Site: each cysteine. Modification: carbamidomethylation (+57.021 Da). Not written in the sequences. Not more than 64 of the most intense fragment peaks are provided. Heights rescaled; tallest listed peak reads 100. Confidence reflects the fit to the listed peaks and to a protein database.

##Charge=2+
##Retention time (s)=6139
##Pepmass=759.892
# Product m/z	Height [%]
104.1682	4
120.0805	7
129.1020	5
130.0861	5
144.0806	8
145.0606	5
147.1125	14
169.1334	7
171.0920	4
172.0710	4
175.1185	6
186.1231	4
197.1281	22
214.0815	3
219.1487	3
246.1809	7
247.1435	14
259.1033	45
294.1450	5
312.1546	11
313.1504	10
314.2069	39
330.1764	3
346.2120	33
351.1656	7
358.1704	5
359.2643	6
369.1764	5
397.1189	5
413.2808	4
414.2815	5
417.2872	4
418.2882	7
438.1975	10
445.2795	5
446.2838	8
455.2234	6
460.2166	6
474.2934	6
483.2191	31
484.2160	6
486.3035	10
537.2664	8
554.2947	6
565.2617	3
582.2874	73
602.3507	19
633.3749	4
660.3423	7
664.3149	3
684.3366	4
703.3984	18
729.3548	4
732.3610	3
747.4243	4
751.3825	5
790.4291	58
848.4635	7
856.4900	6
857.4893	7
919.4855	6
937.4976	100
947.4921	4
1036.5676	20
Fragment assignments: 147.1125 (y1); 246.1809 (y2); 359.2643 (y3); 474.2934 (y4); 602.3507 (y6); 703.3984 (y7); 790.4291 (y8); 937.4976 (y9); 1036.5676 (y10); 312.1546 (b3); 369.1764 (b4); 483.2191 (b5); 582.2874 (b6); 729.3548 (b7); 129.1020 (y1-H2O); 130.0861 (y1-NH3); 919.4855 (y9-H2O); 294.1450 (b3-H2O); 351.1656 (b4-H2O); 565.2617 (b6-NH3); 197.1281 (a2); 455.2234 (a5); 554.2947 (a6); 751.3825 (p-NH3++); 145.0606 (internal-SG); 172.0710 (internal-GN); 219.1487 (internal-VF-CO); 247.1435 (internal-VF); 259.1033 (internal-SGN); 358.1704 (internal-SGNV); 120.0805 (immonium F)
Peptide matches:
1. (pyro)-QISGNVFSTGADLVK, 99%
Theoretical neutral mass: 1517.7726 Da; Matched intensity: 68%; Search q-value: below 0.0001; Order taken from the database: Q1-S3, G10-A11

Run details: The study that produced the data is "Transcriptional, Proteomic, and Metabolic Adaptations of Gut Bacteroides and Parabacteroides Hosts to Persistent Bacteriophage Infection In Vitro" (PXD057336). The digest was prepared with trypsin. Fragment spectra were generated by HCD and measured on Orbitrap Exploris 480.